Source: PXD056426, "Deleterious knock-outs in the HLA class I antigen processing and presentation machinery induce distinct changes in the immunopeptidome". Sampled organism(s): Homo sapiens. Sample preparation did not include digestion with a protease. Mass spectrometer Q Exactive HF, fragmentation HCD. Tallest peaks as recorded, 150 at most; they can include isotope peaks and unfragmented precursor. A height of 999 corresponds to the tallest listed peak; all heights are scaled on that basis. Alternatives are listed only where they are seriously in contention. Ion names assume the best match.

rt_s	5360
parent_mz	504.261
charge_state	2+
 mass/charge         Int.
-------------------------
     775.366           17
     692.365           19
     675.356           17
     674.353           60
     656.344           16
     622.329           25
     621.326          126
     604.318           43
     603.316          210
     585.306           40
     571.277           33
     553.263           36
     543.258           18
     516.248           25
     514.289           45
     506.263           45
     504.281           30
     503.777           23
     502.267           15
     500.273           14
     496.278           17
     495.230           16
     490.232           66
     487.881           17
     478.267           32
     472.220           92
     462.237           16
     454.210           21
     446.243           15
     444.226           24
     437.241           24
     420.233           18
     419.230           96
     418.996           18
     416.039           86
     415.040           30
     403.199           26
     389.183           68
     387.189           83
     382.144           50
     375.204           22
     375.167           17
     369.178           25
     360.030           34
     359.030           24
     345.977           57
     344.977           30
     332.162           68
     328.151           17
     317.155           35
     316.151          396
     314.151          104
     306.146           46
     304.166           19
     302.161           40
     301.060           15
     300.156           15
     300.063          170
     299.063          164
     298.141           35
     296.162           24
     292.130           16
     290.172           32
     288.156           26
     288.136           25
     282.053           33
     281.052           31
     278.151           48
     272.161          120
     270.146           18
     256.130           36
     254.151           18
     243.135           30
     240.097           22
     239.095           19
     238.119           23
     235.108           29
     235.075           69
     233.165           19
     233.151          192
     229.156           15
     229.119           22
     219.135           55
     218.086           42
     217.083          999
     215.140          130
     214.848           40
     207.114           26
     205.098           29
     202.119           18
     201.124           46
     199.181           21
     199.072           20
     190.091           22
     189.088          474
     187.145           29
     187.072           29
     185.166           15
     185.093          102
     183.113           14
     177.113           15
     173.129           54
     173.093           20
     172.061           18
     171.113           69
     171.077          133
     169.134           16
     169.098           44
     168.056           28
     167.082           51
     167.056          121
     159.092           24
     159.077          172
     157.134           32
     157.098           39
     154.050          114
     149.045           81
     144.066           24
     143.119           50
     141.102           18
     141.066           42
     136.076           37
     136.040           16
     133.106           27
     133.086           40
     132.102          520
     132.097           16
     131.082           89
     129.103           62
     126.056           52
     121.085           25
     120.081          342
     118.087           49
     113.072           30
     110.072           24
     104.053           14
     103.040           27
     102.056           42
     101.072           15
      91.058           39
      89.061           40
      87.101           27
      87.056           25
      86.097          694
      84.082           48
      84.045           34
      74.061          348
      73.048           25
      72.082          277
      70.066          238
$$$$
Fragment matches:
132.102: y(1) +L
233.151: y(2) +T
290.172: y(3) +G
437.241: y(4) +F
621.326: y(6) +PS
692.365: y(7) +A
217.083: b(2) +SE
316.151: b(3) +V
387.189: b(4) +A
571.277: b(6) +PS
775.366: b(8) +FG
215.140: y(2)-H2O
272.161: y(3)-H2O
419.230: y(4)-H2O
506.263: y(5)-H2O
603.316: y(6)-H2O
674.353: y(7)-H2O
199.072: b(2)-H2O
298.141: b(3)-H2O
369.178: b(4)-H2O
553.263: b(6)-H2O
189.088: a(2)
288.156: a(3)
131.082: int GT-CO
141.066: int GT-H2O
141.102: int AP-CO
143.119: int VA-CO
157.098: int PS-CO
159.077: int GT
167.082: int PS-H2O
169.098: int AP
171.113: int VA
185.093: int PS
201.124: int EV-CO
205.098: int FG
207.114: int SF-CO
229.119: int EV
235.108: int SF
238.119: int APS-H2O
256.130: int APS
288.136: int FGT-H2O
292.130: int SFG
300.156: int EVA
306.146: int FGT
314.151: int PSF-H2O
332.162: int PSF
389.183: int PSFG
403.199: int APSF
490.232: int PSFGT
70.066: P immonium
72.082: V immonium
74.061: T immonium
84.045: E-H2O immonium
86.097: L/I immonium
102.056: E immonium
120.081: F immonium
87.101: L/I immonium isotope
121.085: F immonium isotope
133.106: y(1) isotope
190.091: a(2) isotope
218.086: b(2) isotope
317.155: b(3) isotope
420.233: y(4)-H2O isotope
604.318: y(6)-H2O isotope
622.329: y(6) isotope
675.356: y(7)-H2O isotope
Possible sequences: {"SEVAPSFGTL": "99%"}
Share of listed intensity explained: 70%; Bonds covered: 7 of 9; Source protein: Nucleoporin NUP188 (NUP188, Q5SRE5); Protein's organism: Homo sapiens; Residues the ladder does not order: S1-E2, P5-S6